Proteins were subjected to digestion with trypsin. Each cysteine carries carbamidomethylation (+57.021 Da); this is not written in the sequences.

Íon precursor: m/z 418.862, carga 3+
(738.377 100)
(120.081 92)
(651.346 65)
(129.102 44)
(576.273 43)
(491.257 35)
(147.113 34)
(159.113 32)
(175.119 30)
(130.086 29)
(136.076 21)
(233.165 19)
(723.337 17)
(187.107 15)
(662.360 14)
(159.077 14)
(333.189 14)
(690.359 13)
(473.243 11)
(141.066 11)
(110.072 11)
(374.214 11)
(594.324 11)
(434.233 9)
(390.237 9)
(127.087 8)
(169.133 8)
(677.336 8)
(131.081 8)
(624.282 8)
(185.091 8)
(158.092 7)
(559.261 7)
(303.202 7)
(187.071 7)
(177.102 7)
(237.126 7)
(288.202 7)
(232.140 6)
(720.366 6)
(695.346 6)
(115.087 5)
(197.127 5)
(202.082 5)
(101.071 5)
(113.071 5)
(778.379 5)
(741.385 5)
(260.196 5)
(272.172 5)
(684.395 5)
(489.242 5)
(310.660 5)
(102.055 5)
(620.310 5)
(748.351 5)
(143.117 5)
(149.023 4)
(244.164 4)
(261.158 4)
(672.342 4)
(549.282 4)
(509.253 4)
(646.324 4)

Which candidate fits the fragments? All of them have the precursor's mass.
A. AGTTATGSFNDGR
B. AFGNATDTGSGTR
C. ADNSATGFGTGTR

It is C, ADNSATGFGTGTR.

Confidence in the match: near certain
Assignments: 120.081 imm F, 158.092 y1-NH3, 159.077 a2, 175.119 y1, 187.071 b2, 237.126 y5-H2O^2, 310.660 y6-H2O^2, 333.189 y3, 434.233 y4, 473.243 y5-H2O, 491.257 y5, 620.310 y6-H2O, 677.336 y7-H2O, 695.346 y7, 778.379 y8-H2O